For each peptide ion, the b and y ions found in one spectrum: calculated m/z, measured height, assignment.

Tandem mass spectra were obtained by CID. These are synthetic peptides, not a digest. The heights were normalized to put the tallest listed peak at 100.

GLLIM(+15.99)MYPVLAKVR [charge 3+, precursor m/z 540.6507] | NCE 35
171.113: 3.92 <b2> / 175.119: 0.72 <y1> / 237.163: 0.25 <y4++> / 274.187: 0.52 <y2>
284.197: 23.29 <b3> / 293.705: 0.78 <y5++> / 343.240: 0.55 <y6++> / 391.766: 17.84 <y7++>
397.281: 13.75 <b4> / 402.282: 1.41 <y3> / 473.298: 25.85 <y8++> / 473.319: 25.85 <y4>
544.316: 0.15 <b5> / 586.404: 2.30 <y5> / 612.336: 100.00 <y10++> / 668.878: 71.86 <y11++>
673.882: 0.72 <b12++> / 675.357: 5.93 <b6> / 685.472: 2.24 <y6> / 723.417: 0.68 <b13++>
725.420: 87.58 <y12++> / 782.525: 7.20 <y7> / 838.420: 2.57 <b7> / 935.473: 0.27 <b8>
945.588: 0.81 <y8> / 1034.541: 0.46 <b9> / 1076.629: 0.33 <y9> / 1147.625: 0.14 <b10>

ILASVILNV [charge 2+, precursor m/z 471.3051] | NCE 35
227.175: 39.16 <b2> / 232.129: 5.79 <y2> / 298.213: 0.68 <b3> / 345.213: 29.83 <y3>
385.245: 7.93 <b4> / 484.313: 3.29 <b5> / 597.397: 19.70 <b6> / 710.481: 9.55 <b7>
715.435: 100.00 <y7> / 824.524: 47.09 <b8> / 828.519: 11.17 <y8>

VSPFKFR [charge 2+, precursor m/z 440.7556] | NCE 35
175.119: 0.36 <y1> / 187.108: 3.74 <b2> / 284.160: 0.05 <b3> / 299.179: 0.22 <y4++>
322.187: 1.67 <y2> / 347.705: 100.00 <y5++> / 353.700: 0.14 <b6++> / 391.221: 12.96 <y6++>
450.282: 2.20 <y3> / 559.324: 0.17 <b5> / 597.351: 2.02 <y4> / 694.404: 15.70 <y5>
706.392: 0.31 <b6> / 781.436: 0.61 <y6>

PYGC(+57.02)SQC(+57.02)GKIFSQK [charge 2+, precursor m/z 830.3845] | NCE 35
261.123: 7.66 <b2> / 275.171: 3.22 <y2> / 318.145: 8.41 <b3> / 362.203: 29.66 <y3>
404.240: 0.91 <y7++> / 478.175: 14.36 <b4> / 484.255: 1.17 <y8++> / 509.272: 45.29 <y4>
548.284: 2.11 <y9++> / 565.208: 5.08 <b5> / 576.252: 2.62 <b10++> / 591.800: 4.42 <y10++>
622.356: 33.72 <y5> / 649.786: 5.36 <b11++> / 671.816: 5.75 <y11++> / 693.266: 18.03 <b6>
693.302: 18.03 <b12++> / 700.326: 100.00 <y12++> / 750.451: 7.95 <y6> / 757.332: 19.98 <b13++>
781.858: 50.05 <y13++> / 807.472: 31.54 <y7> / 853.297: 6.99 <b7> / 910.318: 3.97 <b8>
967.503: 29.71 <y8> / 1038.413: 35.50 <b9> / 1095.562: 7.98 <y9> / 1151.497: 37.13 <b10>
1182.594: 22.49 <y10> / 1298.566: 36.89 <b11> / 1342.624: 5.36 <y11> / 1385.598: 12.76 <b12>
1399.646: 19.02 <y12> / 1513.656: 4.51 <b13> / 1562.709: 1.14 <y13>